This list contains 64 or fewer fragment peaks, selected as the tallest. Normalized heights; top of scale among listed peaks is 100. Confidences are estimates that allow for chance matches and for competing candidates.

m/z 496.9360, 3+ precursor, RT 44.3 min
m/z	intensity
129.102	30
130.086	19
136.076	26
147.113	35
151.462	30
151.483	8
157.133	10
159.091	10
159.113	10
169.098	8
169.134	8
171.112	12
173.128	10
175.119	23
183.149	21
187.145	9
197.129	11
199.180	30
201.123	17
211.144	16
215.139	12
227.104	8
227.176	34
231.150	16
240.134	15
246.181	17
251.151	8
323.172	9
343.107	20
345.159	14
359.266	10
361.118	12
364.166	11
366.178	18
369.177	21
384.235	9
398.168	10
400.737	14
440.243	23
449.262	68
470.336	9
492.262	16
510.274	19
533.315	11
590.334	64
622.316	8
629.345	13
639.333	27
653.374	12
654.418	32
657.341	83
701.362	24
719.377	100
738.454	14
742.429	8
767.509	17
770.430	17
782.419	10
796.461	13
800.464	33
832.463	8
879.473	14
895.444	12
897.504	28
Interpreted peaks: 147.113 is y1; 246.181 is y2; 359.266 is y3; 533.315 is y4; 590.334 is y5; 719.377 is y6; 832.463 is y7; 510.274 is b4; 657.341 is b5; 770.430 is b6; 622.316 is b10 2+; 129.102 is y1-H2O; 130.086 is y1-NH3; 701.362 is y6-H2O; 492.262 is b4-H2O; 639.333 is b5-H2O; 629.345 is a5; 742.429 is a6; 343.107 is int(EGC(+71.04)-H2O); 345.159 is int(GC(+71.04)L); 361.118 is int(EGC(+71.04))
ID: KFFSFIEGC(+71.04)LVK
Confidence: strong, 90%
Precursor mass error: +1.0 ppm
Explained intensity: 43%
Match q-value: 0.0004
From protein: Mitogen-activated protein kinase kinase kinase kinase 4 (MAP4K4, O95819)
Precursor neutral mass: 1487.786 Da
Order not shown by the fragments: K1-S4

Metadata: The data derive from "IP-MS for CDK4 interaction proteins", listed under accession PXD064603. Sample species: Homo sapiens. Experimental condition: strain: HEK-293T; material: cells; genotype: Flag-CDK4 overexpression; treatment: anti-Flag immunoprecipitation; time: 48 h after transfection; extract: Flag M2-agarose pull-down, SDS-PAGE. Cleavage enzyme: trypsin. MS/MS on Orbitrap Fusion Lumos, fragmentation by HCD.